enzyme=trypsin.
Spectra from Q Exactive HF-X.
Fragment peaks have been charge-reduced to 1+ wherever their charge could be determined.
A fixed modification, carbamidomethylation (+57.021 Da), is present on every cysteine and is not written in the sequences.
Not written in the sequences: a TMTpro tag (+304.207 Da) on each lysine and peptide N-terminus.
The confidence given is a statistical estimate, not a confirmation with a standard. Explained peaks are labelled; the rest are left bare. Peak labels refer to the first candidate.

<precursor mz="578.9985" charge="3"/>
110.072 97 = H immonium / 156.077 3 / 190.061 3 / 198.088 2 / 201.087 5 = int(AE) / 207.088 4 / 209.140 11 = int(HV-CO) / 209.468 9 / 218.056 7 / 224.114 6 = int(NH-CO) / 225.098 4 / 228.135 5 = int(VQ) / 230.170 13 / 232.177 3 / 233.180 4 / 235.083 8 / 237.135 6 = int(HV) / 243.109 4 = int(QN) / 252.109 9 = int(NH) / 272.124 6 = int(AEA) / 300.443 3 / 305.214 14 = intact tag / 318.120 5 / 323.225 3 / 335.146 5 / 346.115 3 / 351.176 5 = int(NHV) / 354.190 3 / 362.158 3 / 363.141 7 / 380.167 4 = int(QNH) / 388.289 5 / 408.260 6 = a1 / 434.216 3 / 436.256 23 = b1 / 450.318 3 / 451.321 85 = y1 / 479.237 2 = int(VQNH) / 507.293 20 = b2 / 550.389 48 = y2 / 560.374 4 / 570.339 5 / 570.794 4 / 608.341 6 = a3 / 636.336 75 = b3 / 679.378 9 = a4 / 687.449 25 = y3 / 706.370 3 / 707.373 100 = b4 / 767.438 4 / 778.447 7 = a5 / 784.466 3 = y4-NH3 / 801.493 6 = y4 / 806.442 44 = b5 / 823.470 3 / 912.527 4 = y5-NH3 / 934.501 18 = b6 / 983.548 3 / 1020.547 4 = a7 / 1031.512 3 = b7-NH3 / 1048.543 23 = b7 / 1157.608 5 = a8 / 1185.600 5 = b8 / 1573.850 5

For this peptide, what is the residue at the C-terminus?
K, that is, lysine.

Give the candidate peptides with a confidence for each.
MAEAVQNHVK
How sure: 99%

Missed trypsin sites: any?
Missed cleavages: none.

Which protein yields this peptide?
Thioredoxin reductase 2, mitochondrial (TXNRD2, Q9NNW7), residues 128 to 137.